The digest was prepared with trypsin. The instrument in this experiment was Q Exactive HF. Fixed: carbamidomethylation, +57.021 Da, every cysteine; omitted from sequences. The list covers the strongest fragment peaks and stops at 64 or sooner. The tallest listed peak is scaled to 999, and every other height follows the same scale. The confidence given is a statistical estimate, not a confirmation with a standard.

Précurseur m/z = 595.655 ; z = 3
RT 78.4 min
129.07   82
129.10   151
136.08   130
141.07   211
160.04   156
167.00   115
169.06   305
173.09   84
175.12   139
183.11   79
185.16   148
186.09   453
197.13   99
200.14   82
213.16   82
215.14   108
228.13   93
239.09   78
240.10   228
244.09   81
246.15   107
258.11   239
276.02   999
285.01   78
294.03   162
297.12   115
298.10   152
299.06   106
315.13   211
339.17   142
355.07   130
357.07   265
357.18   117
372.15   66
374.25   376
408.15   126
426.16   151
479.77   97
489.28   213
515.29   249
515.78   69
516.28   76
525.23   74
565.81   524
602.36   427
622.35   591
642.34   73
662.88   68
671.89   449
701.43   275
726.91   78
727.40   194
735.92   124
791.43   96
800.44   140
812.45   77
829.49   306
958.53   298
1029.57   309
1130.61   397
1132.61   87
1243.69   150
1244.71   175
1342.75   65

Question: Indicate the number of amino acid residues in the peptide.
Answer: 16 amino acid residues.

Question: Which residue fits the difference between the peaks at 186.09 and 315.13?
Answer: Gap of 129.04 observed, consistent with residue mass 129.04 for glutamate (E).

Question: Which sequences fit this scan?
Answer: ANEQVLTAEQVIDKAR
Confidence: almost certain
Alternative assignments: n/a

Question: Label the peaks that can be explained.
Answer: 169.06 b2-NH3 | 173.09 internal TA | 175.12 y1 | 185.16 internal VL-CO | 186.09 b2 | 197.13 internal LT-H2O | 200.14 internal KA | 213.16 internal VL | 215.14 internal LT | 228.13 internal QV | 240.10 internal EQ-H2O | 244.09 internal NE | 246.15 y2 | 258.11 internal EQ | 297.12 b3-H2O | 298.10 b3-NH3 | 315.13 b3 | 339.17 internal EQV-H2O | 357.18 internal EQV | 374.25 y3 | 426.16 b4-NH3 | 479.77 y8++ | 489.28 y4 | 515.29 y9++ | 525.23 b5-NH3 | 565.81 y10++ | 602.36 y5 | 622.35 y11++ | 662.88 y12-H2O++ | 671.89 y12++ | 701.43 y6 | 726.91 y13-H2O++ | 727.40 y13-NH3++ | 735.92 y13++ | 791.43 y14-H2O++ | 800.44 y14++ | 812.45 y7-NH3 | 829.49 y7 | 958.53 y8 | 1029.57 y9 | 1130.61 y10 | 1243.69 y11 | 1342.75 y12

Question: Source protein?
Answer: GTP pyrophosphokinase (BATR1942_11530, A0ABM5LZJ3), residues 2 to 17.

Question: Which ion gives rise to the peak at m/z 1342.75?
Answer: The peak at m/z 1342.75 is the ion y12, which here means the last 12 residues (VLTAEQVIDKAR), charge 1+.

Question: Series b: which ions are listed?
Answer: b2 and b3.